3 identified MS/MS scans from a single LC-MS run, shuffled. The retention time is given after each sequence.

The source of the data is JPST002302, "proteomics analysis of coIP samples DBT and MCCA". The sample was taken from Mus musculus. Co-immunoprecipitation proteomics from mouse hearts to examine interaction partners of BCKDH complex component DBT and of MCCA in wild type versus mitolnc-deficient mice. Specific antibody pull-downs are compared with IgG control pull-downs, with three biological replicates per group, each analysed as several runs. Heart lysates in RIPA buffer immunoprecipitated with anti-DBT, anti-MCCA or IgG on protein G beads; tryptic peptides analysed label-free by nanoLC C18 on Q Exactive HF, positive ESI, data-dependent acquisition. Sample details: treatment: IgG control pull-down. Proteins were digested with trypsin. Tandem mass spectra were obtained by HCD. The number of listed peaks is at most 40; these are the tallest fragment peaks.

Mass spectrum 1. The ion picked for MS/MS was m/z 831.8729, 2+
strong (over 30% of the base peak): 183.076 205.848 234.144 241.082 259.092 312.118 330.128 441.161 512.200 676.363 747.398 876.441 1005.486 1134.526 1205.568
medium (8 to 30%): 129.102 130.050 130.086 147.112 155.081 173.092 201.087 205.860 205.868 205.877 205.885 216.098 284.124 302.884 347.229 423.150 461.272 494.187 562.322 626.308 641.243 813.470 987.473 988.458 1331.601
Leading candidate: QAEEAEEQ[+0.9840]ANTNLSK
Certainty: 0.99
Interpreted peaks: y(1) at 147.112, y(2) at 234.144, y(3) at 347.229, y(4) at 461.272, y(5) at 562.322, y(6) at 676.363, y(7) at 747.398, y(8) at 876.441, y(9) at 1005.486, y(10) at 1134.526, y(11) at 1205.568, y(1)-H2O at 129.102, y(1)-NH3 at 130.086, y(9)-H2O at 987.473, y(9)-NH3 at 988.458, b(2)-NH3 at 183.076, b(3)-NH3 at 312.118, b(4)-NH3 at 441.161, b(5)-NH3 at 512.200, b(6)-NH3 at 641.243, int. AE-CO at 173.092, int. AE at 201.087, int. NT at 216.098, int. EE-H2O at 241.082, int. EE at 259.092, int. AEE at 330.128
Eluted at 17.8 min

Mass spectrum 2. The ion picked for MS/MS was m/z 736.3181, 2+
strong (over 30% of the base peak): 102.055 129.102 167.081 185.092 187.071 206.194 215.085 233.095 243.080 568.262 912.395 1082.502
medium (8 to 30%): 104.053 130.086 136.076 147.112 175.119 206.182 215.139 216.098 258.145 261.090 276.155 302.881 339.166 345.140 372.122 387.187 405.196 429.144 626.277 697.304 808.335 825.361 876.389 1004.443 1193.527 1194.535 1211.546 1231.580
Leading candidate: EMEGLSQQ[+0.9840]YEEK
Certainty: 0.98
Interpreted peaks: y(1) at 147.112, y(2) at 276.155, y(3) at 405.196, y(4) at 568.262, y(5) at 697.304, y(6) at 825.361, y(7) at 912.395, y(9) at 1082.502, y(10) at 1211.546, b(2) at 261.090, y(1)-H2O at 129.102, y(1)-NH3 at 130.086, y(2)-H2O at 258.145, y(3)-H2O at 387.187, y(6)-NH3 at 808.335, y(10)-H2O at 1193.527, b(2)-H2O at 243.080, b(3)-H2O at 372.122, b(4)-H2O at 429.144, a(1) at 102.055, a(2) at 233.095, int. EG at 187.071, int. SQ at 216.098, int. SQQ[+0.9840] at 345.140, immonium M at 104.053, immonium Y at 136.076, y(10)-H2O+i at 1194.535
Eluted at 15.8 min

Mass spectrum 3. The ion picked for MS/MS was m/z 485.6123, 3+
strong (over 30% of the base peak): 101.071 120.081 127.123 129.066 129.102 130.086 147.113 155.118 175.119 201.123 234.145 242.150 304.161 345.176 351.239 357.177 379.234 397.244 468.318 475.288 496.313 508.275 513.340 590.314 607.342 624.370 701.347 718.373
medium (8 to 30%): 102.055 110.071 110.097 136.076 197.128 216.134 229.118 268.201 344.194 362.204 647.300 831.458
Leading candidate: [+26.0157]-KLEVQLQDLQSK
Certainty: 0.90
Interpreted peaks: y(1) at 147.113, y(2) at 234.145, y(3) at 362.204, y(4) at 475.288, y(5) at 590.314, y(6) at 718.373, y(7) at 831.458, b(1) at 155.118, b(2) at 268.201, b(3) at 397.244, b(4) at 496.313, b(5) at 624.370, y(1)-H2O at 129.102, y(1)-NH3 at 130.086, y(2)-H2O at 216.134, y(3)-H2O at 344.194, y(3)-NH3 at 345.176, y(6)-NH3 at 701.347, b(3)-H2O at 379.234, b(5)-NH3 at 607.342, a(1) at 127.123, a(4) at 468.318, int. EV-CO at 201.123, int. EV at 229.118, int. QL at 242.150, int. EVQ at 357.177, immonium Q at 101.071, immonium E at 102.055
Eluted at 21.4 min